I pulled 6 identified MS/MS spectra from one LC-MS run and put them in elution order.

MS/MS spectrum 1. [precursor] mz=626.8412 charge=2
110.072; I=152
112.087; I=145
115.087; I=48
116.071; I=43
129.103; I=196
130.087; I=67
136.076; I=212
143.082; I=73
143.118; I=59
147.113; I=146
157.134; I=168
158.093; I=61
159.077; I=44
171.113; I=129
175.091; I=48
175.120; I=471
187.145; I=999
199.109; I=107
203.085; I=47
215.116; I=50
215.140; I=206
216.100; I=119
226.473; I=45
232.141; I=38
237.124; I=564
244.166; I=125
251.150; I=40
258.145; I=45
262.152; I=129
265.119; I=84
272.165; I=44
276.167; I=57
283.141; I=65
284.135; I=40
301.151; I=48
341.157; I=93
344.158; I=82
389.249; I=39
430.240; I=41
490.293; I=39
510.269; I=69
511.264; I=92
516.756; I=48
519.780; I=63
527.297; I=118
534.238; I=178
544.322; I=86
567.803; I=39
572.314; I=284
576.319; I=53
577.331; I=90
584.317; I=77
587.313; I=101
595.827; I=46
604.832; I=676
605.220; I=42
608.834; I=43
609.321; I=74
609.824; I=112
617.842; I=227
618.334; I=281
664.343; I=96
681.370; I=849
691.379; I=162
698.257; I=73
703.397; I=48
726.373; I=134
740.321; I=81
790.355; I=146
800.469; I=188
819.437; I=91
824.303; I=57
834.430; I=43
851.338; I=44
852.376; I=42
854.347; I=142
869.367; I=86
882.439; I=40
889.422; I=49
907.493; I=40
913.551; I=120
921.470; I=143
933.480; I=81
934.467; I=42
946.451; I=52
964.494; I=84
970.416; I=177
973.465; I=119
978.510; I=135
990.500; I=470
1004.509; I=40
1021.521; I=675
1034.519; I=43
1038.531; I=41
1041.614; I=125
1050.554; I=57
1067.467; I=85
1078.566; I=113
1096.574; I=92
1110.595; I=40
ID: TLGGSRPGPPTGR (firm)
Calculated mass: 1251.6684 Da
Share of listed intensity explained: 41%
Cleavages seen: 9 of 12
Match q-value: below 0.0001
Order not fixed by the main ion series: G4-R6, P10-T11
Annotated peaks: [(187.145, "a2"), (681.370, "y7"), (1021.521, "y11-NH3"), (175.120, "y1"), (572.314, "b6"), (618.334, "p-NH3++"), (617.842, "p-H2O++"), (215.140, "b2"), (112.087, "immonium R-NH3"), (244.166, "a3"), (527.297, "y5"), (1078.566, "b12"), (664.343, "y7-NH3"), (511.264, "y11-NH3++"), (544.322, "a6"), (964.494, "y10-NH3"), (584.317, "y6"), (510.269, "y5-NH3"), (519.780, "y11++"), (158.093, "y1-NH3"), (576.319, "y12++"), (215.116, "y2-NH3"), (272.165, "b3"), (430.240, "y4"), (1004.509, "b11-NH3"), (567.803, "y12-NH3++"), (232.141, "y2")]

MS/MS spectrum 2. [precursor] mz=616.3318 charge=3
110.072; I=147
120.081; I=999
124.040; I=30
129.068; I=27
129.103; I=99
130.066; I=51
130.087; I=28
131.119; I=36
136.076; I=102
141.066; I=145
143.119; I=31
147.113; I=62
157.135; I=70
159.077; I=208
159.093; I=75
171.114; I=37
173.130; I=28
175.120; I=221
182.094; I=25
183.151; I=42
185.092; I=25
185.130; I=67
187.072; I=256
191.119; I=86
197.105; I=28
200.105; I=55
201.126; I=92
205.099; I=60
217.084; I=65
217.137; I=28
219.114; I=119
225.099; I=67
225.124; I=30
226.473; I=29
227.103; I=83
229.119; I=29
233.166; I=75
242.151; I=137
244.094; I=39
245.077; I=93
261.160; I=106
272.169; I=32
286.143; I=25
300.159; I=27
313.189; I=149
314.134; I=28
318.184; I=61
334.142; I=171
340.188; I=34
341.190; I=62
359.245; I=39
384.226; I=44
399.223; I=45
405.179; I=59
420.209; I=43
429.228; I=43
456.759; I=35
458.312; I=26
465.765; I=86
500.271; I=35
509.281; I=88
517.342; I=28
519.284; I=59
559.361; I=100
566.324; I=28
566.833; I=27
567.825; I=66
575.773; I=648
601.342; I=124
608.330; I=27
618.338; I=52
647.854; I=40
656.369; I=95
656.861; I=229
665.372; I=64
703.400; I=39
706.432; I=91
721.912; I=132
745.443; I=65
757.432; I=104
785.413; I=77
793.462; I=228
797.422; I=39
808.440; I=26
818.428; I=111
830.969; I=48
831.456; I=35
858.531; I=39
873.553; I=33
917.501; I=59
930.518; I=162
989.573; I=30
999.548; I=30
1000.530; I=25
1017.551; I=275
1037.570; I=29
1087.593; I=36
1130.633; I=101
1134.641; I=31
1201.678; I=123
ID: GEFALQALSHSFTVLAR (firm)
Calculated mass: 1845.9737 Da
Share of listed intensity explained: 60%
Cleavages seen: 14 of 16
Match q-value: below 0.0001
Order not fixed by the main ion series: G1-E2, L15-A16
Annotated peaks: [(120.081, "immonium F"), (1017.551, "y9"), (187.072, "b2"), (656.861, "y12-NH3++"), (793.462, "y7"), (175.120, "y1"), (159.077, "a2"), (334.142, "b3"), (930.518, "y8"), (313.189, "int ALQ"), (110.072, "immonium H"), (242.151, "int LQ"), (721.912, "y13++"), (601.342, "y11++"), (1201.678, "y11"), (219.114, "int FA"), (757.432, "y14++"), (1130.633, "y10"), (559.361, "y5"), (656.369, "y12-H2O++"), (201.126, "int LS"), (706.432, "y6"), (509.281, "y9++"), (465.765, "y8++"), (191.119, "int FA-CO"), (157.135, "int AL-CO"), (225.099, "int SH"), (185.130, "int AL"), (665.372, "y12++"), (405.179, "b4"), (200.105, "int QA"), (830.969, "y15++"), (384.226, "int ALQA"), (359.245, "y3"), (500.271, "y9-H2O++"), (456.759, "y8-H2O++"), (999.548, "y9-H2O"), (197.105, "int SH-CO"), (173.130, "int LS-CO"), (458.312, "y4"), (1000.530, "y9-NH3")]

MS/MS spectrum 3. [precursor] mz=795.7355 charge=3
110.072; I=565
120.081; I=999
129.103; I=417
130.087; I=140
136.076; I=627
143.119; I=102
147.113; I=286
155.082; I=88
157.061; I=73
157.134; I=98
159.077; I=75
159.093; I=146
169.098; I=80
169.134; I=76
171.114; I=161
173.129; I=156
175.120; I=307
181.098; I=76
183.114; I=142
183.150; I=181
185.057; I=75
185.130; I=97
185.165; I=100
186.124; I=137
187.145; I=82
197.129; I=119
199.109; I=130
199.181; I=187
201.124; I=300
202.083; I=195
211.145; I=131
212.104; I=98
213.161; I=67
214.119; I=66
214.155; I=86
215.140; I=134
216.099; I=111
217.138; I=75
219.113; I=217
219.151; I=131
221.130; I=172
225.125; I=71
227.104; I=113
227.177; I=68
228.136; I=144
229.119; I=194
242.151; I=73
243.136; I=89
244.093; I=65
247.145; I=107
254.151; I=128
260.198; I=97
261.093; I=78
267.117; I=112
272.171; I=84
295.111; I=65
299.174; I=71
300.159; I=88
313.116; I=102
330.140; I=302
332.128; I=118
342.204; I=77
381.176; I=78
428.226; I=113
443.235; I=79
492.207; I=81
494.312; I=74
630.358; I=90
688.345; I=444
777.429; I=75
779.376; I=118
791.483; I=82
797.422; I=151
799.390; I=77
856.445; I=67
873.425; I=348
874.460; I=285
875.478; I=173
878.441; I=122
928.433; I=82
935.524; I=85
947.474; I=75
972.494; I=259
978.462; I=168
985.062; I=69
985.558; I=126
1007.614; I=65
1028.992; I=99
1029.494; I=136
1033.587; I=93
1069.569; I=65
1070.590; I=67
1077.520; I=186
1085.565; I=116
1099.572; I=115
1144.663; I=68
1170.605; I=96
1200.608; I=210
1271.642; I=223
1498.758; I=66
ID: SNQIMEALNLADIVGQPYGSHK (firm)
Calculated mass: 2384.1794 Da
Share of listed intensity explained: 33%
Cleavages seen: 10 of 21
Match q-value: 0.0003
Order not fixed by the main ion series: S1-N2, I4-L8, N9-L10, D12-I13, G15-Q16, P17-Y18, G19-H21
Annotated peaks: [(136.076, "immonium Y"), (110.072, "immonium H"), (688.345, "y6"), (129.103, "y1-H2O"), (873.425, "y8"), (330.140, "b3"), (147.113, "y1"), (972.494, "y9"), (1271.642, "y12"), (1200.608, "y11"), (202.083, "b2"), (797.422, "y15-H2O++"), (130.087, "y1-NH3"), (332.128, "int MEA"), (428.226, "y4"), (313.116, "b3-NH3"), (300.159, "int LAD"), (185.057, "b2-NH3"), (299.174, "int ALN"), (1498.758, "y14")]

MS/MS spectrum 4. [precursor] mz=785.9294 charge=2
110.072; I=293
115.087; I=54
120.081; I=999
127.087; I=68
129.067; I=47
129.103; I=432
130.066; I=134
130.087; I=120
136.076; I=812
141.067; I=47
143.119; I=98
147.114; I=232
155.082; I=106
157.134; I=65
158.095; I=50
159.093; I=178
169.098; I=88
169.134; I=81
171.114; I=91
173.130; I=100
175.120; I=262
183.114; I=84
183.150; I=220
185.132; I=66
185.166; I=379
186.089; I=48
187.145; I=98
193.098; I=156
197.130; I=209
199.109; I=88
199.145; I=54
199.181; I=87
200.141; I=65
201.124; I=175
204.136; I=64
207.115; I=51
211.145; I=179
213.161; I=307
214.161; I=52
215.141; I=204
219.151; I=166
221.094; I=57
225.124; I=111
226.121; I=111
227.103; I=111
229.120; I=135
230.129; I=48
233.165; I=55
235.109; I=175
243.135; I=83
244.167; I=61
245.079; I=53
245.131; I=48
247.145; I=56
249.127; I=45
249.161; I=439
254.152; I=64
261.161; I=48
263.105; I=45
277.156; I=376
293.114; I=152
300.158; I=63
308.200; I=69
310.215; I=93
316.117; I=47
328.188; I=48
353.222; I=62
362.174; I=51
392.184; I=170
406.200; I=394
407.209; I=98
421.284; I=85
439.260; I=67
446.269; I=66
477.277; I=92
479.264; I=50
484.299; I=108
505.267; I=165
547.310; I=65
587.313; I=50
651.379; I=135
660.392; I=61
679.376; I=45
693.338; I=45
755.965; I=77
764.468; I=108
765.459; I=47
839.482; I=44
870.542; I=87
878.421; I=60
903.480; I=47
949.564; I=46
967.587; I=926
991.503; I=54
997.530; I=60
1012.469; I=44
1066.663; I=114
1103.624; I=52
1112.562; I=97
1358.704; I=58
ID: VIFVDYQFLDIAK (good)
Calculated mass: 1569.8443 Da
Share of listed intensity explained: 29%
Cleavages seen: 5 of 12
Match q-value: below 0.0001
Order not fixed by the main ion series: V1-I2, F3-V4, Y6-L9, D10-A12
Annotated peaks: [(120.081, "immonium F"), (136.076, "immonium Y"), (129.103, "y1-H2O"), (185.166, "a2"), (213.161, "b2"), (147.114, "y1"), (201.124, "y2-NH3"), (130.087, "y1-NH3"), (1112.562, "y9"), (446.269, "y4"), (200.141, "y2-H2O"), (300.158, "int DIA"), (997.530, "y8"), (1358.704, "y11"), (362.174, "int FVD")]
Apparently also in the isolation window: LYEVVPPILTELGK [z=2] - y2 204.136, b2 277.156, b3 406.200, b4 505.267, y5 547.310, y6 660.392, y9 967.587, y10 1066.663

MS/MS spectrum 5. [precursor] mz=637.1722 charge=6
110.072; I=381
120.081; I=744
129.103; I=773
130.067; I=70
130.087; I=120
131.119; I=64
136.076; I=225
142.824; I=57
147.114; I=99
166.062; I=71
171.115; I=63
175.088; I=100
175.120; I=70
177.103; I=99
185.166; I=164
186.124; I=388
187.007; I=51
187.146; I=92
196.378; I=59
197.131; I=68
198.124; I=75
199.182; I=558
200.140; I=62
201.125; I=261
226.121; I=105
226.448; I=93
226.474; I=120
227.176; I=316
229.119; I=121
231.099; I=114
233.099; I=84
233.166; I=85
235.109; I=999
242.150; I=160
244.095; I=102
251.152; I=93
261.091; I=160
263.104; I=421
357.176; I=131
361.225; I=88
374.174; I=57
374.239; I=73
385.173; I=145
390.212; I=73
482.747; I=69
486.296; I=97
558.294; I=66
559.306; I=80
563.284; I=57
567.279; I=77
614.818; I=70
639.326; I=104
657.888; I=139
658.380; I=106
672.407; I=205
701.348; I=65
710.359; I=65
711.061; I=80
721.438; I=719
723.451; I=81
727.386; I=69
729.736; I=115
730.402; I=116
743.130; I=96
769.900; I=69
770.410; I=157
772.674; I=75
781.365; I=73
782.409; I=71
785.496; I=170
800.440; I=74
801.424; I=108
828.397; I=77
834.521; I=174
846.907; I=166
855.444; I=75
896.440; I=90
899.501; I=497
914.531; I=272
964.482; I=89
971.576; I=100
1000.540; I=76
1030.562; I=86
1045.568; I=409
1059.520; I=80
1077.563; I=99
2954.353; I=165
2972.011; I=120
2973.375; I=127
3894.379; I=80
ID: DFIQDIGEKIEETIGFGKPTADVTEIHIPHINLK (good)
Calculated mass: 3816.9938 Da
Share of listed intensity explained: 42%
Cleavages seen: 10 of 33
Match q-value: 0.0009
Order not fixed by the main ion series: D1-F2, I3-I14, G15-K18, P19-T20, A21-V23, T24-I26, P29-I31, N32-L33
Annotated peaks: [(235.109, "a2"), (129.103, "y1-H2O"), (120.081, "immonium F"), (721.438, "y6"), (899.501, "y16++"), (263.104, "b2"), (110.072, "immonium H"), (834.521, "y7"), (385.173, "int PTAD"), (657.888, "y11++"), (357.176, "int IQD"), (130.087, "y1-NH3"), (729.736, "y20+++"), (971.576, "y8"), (147.114, "y1"), (486.296, "y8++"), (361.225, "y6++"), (800.440, "y14++"), (390.212, "int GFGK"), (374.239, "y3")]

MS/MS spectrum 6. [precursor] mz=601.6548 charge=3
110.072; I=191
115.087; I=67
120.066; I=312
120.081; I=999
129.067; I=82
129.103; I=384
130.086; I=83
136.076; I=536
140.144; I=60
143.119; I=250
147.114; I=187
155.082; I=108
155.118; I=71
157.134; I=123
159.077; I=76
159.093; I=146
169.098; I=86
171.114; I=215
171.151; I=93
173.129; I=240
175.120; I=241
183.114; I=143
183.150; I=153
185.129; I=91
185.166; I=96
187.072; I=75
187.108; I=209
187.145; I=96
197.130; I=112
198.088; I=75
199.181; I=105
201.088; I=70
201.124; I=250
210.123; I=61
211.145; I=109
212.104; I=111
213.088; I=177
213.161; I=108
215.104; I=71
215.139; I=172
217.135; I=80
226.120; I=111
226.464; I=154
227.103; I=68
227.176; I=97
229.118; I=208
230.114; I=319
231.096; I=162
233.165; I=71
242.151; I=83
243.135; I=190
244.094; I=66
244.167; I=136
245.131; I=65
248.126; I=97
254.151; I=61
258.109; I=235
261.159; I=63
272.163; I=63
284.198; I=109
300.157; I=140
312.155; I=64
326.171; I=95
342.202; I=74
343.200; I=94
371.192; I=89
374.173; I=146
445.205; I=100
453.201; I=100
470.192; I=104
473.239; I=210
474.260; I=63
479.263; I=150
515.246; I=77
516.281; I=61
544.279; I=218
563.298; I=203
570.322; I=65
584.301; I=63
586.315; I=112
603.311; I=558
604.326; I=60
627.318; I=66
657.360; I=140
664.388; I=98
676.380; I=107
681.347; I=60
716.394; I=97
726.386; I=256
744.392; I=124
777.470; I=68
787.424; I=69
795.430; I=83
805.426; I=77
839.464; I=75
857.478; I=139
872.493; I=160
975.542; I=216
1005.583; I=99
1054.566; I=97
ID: APFEVISLAGSIADALQT (good)
Calculated mass: 1801.9462 Da
Share of listed intensity explained: 31%
Cleavages seen: 8 of 17
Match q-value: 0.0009
Order not fixed by the main ion series: A1-P2, F3-E4, A9-L16
Annotated peaks: [(120.081, "immonium F"), (230.114, "y2-H2O"), (120.066, "y1"), (726.386, "b7-H2O"), (258.109, "int ADA"), (544.279, "b5"), (473.239, "int PFEV"), (231.096, "y2-NH3"), (374.173, "int PFE"), (657.360, "b6"), (300.157, "int IAD"), (857.478, "b8"), (744.392, "b7"), (445.205, "b4"), (248.126, "y2"), (1054.566, "b11-H2O"), (343.200, "y3-H2O"), (371.192, "int IADA"), (169.098, "b2"), (242.151, "int LAG"), (839.464, "b8-H2O"), (342.202, "int EVI"), (272.163, "int SLA"), (254.151, "int SLA-H2O"), (516.281, "a5")]

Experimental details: Proteins were subjected to digestion with trypsin. The fragmentation method was HCD.